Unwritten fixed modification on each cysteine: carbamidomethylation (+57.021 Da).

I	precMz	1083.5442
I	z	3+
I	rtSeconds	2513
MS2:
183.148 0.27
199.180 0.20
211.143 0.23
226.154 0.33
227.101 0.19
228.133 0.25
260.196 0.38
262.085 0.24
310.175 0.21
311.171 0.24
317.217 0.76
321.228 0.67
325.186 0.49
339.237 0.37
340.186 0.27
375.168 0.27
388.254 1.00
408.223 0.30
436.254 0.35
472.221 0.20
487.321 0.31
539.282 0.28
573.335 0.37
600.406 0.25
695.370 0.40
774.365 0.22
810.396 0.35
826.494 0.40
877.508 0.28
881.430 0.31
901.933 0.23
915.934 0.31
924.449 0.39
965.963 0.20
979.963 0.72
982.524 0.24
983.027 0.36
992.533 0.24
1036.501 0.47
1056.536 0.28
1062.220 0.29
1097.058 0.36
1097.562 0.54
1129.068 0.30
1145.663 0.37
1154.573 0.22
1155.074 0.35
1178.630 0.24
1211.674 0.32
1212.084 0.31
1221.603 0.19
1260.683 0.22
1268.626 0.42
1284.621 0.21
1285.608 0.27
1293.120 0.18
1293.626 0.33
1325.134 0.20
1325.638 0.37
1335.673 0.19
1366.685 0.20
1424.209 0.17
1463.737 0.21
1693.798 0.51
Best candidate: KPLNM(ox)ILDDGGDLTNM(diox)VIDRYPELVAGIK - 85%; anything else - 15%
Elemental formula: C141H234N36O47S2; Mass error: -11.1 ppm; Bond coverage: 14 of 28; Residues the ladder does not order: K1-P2, N4-I6, L7-D8, G10-D12, L13-I18, R20-Y21, P22-E23, I28-K29
Assigned peaks: 226.154 is b2, 228.133 is internal-VAG, 260.196 is y2, 317.217 is y3, 321.228 is b3-H2O, 325.186 is internal-PLN, 339.237 is b3, 340.186 is internal-PEL, 375.168 is internal-LNM(ox), 388.254 is y4, 436.254 is b4-NH3, 472.221 is internal-PLNM(ox), 487.321 is y5, 573.335 is y10 2+, 600.406 is y6, 877.508 is b8-CH4SO, 982.524 is y17 2+, 983.027 is y17 2+ isotope, 992.533 is b9-CH4SO, 1056.536 is b9, 1062.220 is precursor-CH4SO 3+, 1097.058 is y20 2+, 1097.562 is y20 2+ isotope, 1145.663 is y10, 1154.573 is y21 2+, 1155.074 is y21 2+ isotope, 1212.084 is b21 2+, 1221.603 is b12-CH4SO, 1260.683 is y11, 1268.626 is y23 2+, 1285.608 is b12, 1325.134 is b23 2+, 1325.638 is b23 2+ isotope

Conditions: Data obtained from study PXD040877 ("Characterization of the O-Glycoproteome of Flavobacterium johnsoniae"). The biological source of the sample is Flavobacterium johnsoniae UW101. The sample: strain: UW101; material: soluble fraction; extract: SDS-PAGE gel bands, trypsin digest. Proteolytic enzyme: trypsin. The peptides were measured on Orbitrap Fusion Lumos.